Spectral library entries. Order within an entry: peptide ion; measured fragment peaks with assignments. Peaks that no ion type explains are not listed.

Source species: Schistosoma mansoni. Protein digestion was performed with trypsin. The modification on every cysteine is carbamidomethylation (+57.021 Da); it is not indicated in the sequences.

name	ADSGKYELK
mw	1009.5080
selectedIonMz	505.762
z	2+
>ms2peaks
84.045;36 (E-H2O immonium)
84.081;586 (K-NH3 immonium)
86.097;408 (L/I immonium)
88.040;38 (D immonium)
129.102;1000 (y1-H2O+)
130.086;368 (y1-NH3+)
147.113;417 (y1+)
159.077;269 (a2+)
186.124;102 (internal GK)
187.071;235 (b2+)
260.197;301 (y2+)
273.156;41 (internal SGK)
293.114;68 (internal YE)
371.230;41 (y3-H2O+)
389.239;36 (y3+)
436.219;85 (internal SGKY)
552.303;240 (y4+)
604.276;90 (b6-H2O+)
622.285;46 (b6+)
680.399;85 (y5+)
733.310;50 (b7-H2O+)
737.420;138 (y6+)
751.325;139 (b7+)
824.452;351 (y7+)
939.486;42 (y8+)
Confidence: firm

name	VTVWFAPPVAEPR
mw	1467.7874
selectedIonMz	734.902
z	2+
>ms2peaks
120.081;46 (F immonium)
159.092;148 (W immonium)
173.128;30 (a2+)
175.119;50 (y1+)
183.113;109 (b2-H2O+)
197.129;21 (internal PV)
201.123;53 (b2+)
258.160;28 (internal VW-CO)
272.172;221 (y2+)
282.181;123 (b3-H2O+)
286.155;78 (internal VW)
300.192;20 (b3+)
306.160;68 (internal WF-CO)
334.155;66 (internal WF)
365.219;20 (internal APPV)
369.192;26 (internal TVW-H2O)
387.203;29 (internal TVW)
401.219;31 (y3+)
405.192;31 (internal WFA)
433.222;37 (internal VWF)
486.272;32 (b4+)
494.261;71 (internal PPVAE)
534.271;24 (internal TVWF)
668.372;90 (y6+)
748.397;52 (y7-NH3+)
765.424;1000 (y7+)
836.461;500 (y8+)
983.530;572 (y9+)
1169.610;263 (y10+)
1268.684;19 (y11+)
Confidence: firm

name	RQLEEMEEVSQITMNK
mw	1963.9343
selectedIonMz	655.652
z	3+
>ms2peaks
147.113;92 (y1+)
215.139;48 (internal IT)
216.098;118 (internal SQ)
241.082;71 (internal EE-H2O)
259.092;76 (internal EE)
261.090;43 (internal EM)
261.156;177 (y2+)
392.196;152 (y3+)
398.253;51 (b3+)
493.244;284 (y4+)
527.295;120 (b4+)
606.328;176 (y5+)
717.364;50 (y6-NH3+)
734.391;86 (y6+)
759.382;127 (a6+)
787.376;371 (b6+)
821.421;353 (y7+)
888.429;132 (a7+)
916.420;560 (b7+)
920.488;104 (y8+)
1017.468;260 (a8+)
1045.463;1000 (b8+)
1049.531;60 (y9+)
1144.531;71 (b9+)
1359.627;44 (b11+)
Confidence: firm

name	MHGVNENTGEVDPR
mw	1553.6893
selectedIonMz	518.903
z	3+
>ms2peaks
110.071;86 (H immonium)
141.066;57 (internal TG-H2O)
159.077;36 (internal TG)
175.119;121 (y1+)
187.071;67 (internal GE)
255.145;37 (y2-NH3+)
269.107;167 (b2+)
272.172;1000 (y2+)
326.128;55 (b3+)
425.197;43 (b4+)
486.268;32 (y4+)
539.242;53 (b5+)
615.309;29 (y5+)
668.281;82 (b6+)
672.331;92 (y6+)
782.324;35 (b7+)
Confidence: firm